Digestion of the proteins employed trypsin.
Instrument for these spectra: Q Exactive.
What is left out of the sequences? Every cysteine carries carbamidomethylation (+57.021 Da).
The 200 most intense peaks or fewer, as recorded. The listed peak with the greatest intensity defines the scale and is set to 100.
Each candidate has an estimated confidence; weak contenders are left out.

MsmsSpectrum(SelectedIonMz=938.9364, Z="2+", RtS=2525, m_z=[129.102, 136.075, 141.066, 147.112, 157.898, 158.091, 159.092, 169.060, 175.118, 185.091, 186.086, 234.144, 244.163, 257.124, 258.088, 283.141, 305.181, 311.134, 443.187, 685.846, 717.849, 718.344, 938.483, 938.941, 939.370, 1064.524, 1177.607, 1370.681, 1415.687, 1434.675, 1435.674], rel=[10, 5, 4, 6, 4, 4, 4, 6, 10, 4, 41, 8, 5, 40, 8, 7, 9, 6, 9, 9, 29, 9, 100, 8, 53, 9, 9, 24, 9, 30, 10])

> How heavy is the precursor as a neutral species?
Take the m/z, subtract 1.00728, multiply what remains by 2, and you get 1875.858 Da.

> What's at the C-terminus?
K (lysine).

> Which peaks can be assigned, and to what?
y1 +K = 147.11, y2 +S = 234.14, y3 +A = 305.18, y9 = 1064.52, y10 +L = 1177.61, y12 +PC = 1434.68, y12 2+ = 717.85, b2 +AN = 186.09, b3 +A = 257.12, b5 +AD = 443.19, y1-H2O = 129.10, y12-CH4SO = 1370.68, y12-CH4SO 2+ = 685.85, b2-NH3 = 169.06, b4-NH3 = 311.13, a2 = 158.09, prec 2+ = 938.94, internal PC = 258.09, y12 2+ M+1 = 718.34, y12 M+1 = 1435.67

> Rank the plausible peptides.
ANAADPCLFM[Oxidation]SQHLASK
Confidence: confident